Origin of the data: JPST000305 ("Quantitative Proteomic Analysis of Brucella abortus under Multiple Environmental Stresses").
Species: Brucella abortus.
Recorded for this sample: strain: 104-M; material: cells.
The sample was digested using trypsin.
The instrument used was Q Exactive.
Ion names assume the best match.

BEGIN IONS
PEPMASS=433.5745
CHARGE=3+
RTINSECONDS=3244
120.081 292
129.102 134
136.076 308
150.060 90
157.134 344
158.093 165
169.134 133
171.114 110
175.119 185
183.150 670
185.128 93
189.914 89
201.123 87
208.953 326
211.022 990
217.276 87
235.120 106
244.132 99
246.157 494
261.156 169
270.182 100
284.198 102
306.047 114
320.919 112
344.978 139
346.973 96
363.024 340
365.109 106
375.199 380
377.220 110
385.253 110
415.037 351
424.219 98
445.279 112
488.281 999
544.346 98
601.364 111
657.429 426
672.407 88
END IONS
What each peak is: y1 +R (175.12), y2 +A (246.16), y3 +E (375.20), y4 +L (488.28), y5 +I (601.36), y6 +A (672.41), b2 +AL (185.13), y1-NH3 (158.09), b5-NH3 (424.22), a2 (157.13)
Peptide matches:
#1 ALNAAADAILEAR, 0.99
Mods: none | Elemental formula: C55H95N17O19 | Matched intensity: 33% | Protein: Gamma-glutamyl phosphate reductase (proA, Q57B47) | Protein positions: 34-46 | Precursor neutral mass: 1297.702 Da